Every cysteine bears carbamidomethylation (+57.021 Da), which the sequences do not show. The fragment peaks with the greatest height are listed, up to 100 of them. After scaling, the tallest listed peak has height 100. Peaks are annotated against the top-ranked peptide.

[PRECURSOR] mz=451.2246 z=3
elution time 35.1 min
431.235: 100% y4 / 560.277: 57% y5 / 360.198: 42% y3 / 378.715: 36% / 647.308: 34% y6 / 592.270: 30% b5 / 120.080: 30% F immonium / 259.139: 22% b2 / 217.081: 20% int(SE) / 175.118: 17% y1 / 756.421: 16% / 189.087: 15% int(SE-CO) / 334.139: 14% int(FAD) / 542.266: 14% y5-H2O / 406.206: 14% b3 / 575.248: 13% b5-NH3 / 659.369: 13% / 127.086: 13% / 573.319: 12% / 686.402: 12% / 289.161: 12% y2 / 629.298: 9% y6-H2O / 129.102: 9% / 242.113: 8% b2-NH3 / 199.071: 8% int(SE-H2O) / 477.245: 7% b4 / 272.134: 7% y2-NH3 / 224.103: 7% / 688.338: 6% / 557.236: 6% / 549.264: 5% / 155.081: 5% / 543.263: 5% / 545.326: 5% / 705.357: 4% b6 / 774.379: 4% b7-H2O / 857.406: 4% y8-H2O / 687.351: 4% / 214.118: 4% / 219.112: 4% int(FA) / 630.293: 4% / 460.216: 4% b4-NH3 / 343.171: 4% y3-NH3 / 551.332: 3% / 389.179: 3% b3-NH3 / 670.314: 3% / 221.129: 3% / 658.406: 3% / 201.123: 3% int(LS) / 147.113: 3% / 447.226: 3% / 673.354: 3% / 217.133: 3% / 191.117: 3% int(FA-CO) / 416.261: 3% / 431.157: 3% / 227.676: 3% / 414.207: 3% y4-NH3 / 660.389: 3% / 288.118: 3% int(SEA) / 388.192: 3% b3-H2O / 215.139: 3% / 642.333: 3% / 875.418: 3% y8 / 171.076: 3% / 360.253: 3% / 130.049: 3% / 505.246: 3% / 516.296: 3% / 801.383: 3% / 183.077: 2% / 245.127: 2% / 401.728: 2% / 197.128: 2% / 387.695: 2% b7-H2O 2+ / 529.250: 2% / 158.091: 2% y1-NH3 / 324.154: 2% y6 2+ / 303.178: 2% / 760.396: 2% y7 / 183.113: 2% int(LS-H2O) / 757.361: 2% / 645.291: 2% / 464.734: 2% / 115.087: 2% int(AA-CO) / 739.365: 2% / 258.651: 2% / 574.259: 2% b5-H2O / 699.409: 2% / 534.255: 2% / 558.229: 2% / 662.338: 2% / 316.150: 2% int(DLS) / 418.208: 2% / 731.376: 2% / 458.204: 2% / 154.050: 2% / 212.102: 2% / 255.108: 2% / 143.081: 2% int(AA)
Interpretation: SK(carb)FADLSEAANR, probability 0.65; (carb)-SKFADLSEAANR, probability 0.20
The fragments leave the site open.
Species: Homo sapiens

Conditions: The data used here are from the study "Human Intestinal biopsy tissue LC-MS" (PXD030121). Sample from Homo sapiens. Sample details: material: colon biopsy tissue; clinical group: severe ulcerative colitis; treatment: none (no infliximab history). For digestion, trypsin was used. The peptide ions were fragmented by HCD; the mass spectrometer was Orbitrap Exploris 480.